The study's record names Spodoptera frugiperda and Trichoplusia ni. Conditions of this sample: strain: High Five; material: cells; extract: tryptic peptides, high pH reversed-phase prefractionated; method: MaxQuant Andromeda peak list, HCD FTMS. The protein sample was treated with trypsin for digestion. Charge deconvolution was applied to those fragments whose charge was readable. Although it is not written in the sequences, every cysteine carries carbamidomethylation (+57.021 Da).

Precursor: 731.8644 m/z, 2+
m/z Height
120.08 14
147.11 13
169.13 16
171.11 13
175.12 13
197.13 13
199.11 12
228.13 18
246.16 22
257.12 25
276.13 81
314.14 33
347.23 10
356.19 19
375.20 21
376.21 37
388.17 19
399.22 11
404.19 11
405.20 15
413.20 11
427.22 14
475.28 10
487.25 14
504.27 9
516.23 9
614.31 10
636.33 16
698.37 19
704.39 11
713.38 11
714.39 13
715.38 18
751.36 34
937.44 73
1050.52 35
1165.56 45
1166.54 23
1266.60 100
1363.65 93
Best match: VPTDLWDW(diox)ASLK (confidence 90%)
Modifications: dioxidation on W8
Chemical formula: C68H99N15O21
Calculated monoisotopic mass: 1461.7140 Da
Matched intensity: 54%
Backbone bonds with an ion: 9 of 11
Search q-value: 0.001
Measured neutral mass: 1461.714 Da
Residues whose order the peaks leave open: W8-A9, S10-L11
Ion assignments: 147.11 y1, 169.13 a2, 171.11 internal PT-CO, 197.13 b2, 199.11 internal PT, 314.14 internal PTD, 347.23 y3, 413.20 b4, 427.22 internal PTDL, 636.33 y5, 751.36 y6, 937.44 y7, 1050.52 y8, 1165.56 y9, 1266.60 y10, 1363.65 y11